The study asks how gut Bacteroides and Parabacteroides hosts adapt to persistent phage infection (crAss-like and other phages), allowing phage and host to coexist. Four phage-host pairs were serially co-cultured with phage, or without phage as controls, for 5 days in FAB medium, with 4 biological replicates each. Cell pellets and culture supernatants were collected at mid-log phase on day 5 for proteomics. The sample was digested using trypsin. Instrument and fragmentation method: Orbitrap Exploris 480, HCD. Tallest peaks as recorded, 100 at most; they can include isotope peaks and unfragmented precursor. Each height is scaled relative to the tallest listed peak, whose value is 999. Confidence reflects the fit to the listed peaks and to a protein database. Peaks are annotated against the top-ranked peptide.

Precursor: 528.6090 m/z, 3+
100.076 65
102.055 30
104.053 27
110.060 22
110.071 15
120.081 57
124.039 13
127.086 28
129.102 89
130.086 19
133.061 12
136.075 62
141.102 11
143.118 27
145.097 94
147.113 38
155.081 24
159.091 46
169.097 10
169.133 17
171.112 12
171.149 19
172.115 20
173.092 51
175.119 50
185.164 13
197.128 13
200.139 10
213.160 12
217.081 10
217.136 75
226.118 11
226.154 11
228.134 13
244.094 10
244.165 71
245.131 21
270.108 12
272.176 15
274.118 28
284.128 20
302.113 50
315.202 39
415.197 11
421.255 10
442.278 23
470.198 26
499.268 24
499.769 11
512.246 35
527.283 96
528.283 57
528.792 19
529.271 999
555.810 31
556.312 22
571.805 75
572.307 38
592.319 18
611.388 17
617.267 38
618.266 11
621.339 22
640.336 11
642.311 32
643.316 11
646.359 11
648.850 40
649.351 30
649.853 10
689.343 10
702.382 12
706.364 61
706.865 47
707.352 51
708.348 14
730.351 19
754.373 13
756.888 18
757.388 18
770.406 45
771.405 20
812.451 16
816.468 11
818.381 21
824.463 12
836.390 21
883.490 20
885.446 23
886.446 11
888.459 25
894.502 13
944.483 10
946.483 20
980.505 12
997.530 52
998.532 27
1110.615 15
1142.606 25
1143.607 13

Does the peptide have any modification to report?
None.

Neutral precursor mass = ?
1582.805 Da, i.e. (m/z − 1.00728) × 3.

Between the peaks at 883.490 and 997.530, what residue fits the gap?
With a residue mass of 114.043, asparagine (N) matches the gap of 114.040.

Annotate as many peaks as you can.
y1: 147.113
y2: 244.165
y3: 315.202
y6: 642.311
y7: 770.406
y8: 883.490
y9: 997.530
y9 2+: 499.268
y10: 1110.615
y10 2+: 555.810
y11 2+: 648.850
y12 2+: 706.364
y13 2+: 756.888
b2: 173.092
y1-H2O: 129.102
y1-NH3: 130.086
y2-H2O: 226.154
y9-NH3: 980.505
y11-NH3 2+: 640.336
b2-H2O: 155.081
b3-H2O: 270.108
a2: 145.097
DWI internal: 415.197
W immonium: 159.091
y9 2+ M+1: 499.769
y10 2+ M+1: 556.312
y6 M+1: 643.316
y11 2+ M+1: 649.351
y11 2+ M+2: 649.853
y12 2+ M+1: 706.865
y13 2+ M+1: 757.388
y7 M+1: 771.405
y9 M+1: 998.532

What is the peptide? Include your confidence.
  ATDWINLKDPDAPK, 99%

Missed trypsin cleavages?
1 found, after K8.